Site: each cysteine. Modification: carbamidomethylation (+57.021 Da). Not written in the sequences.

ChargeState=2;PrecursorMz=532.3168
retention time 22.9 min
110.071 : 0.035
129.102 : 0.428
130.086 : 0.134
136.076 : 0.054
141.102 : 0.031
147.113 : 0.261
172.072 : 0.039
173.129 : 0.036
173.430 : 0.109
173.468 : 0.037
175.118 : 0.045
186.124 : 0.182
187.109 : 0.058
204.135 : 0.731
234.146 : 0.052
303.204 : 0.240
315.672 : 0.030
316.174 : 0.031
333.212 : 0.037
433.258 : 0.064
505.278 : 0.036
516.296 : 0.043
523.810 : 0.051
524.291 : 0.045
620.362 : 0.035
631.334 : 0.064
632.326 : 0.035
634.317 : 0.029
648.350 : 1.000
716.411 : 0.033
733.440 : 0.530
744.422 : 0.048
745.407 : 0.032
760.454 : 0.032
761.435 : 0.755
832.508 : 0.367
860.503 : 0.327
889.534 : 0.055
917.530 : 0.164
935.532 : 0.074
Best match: RYLTNIVGK (confidence 99%)
PTMs: none | Mass error: +0.4 ppm | Backbone bonds with an ion: 5 of 8 | Protein match: Metallo-beta-lactamase domain protein (HMPREF0397_1186, D5RDA1) | Species: Fusobacterium nucleatum | Observed mass: 1062.619 Da | Stretches of unproven order: R1-L3, T4-N5
Peak annotations: 147.113 y1 | 204.135 y2 | 303.204 y3 | 433.258 b3 | 648.350 b5 | 761.435 b6 | 860.503 b7 | 917.530 b8 | 129.102 y1-18 | 130.086 y1-17 | 186.124 y2-18 | 187.109 y2-17 | 516.296 b4-18 | 315.672 b5-18(2+) | 733.440 a6 | 832.508 a7 | 889.534 a8 | 523.810 parent-17(2+) | 136.076 immonium Y

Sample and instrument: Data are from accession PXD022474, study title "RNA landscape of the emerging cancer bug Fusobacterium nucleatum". The origin of the sample is Fusobacterium nucleatum subsp. nucleatum ATCC 23726. Experimental condition: strain: ATCC 23726. Digestion: trypsin. Instrument used: Orbitrap Fusion. Fragmentation used: HCD.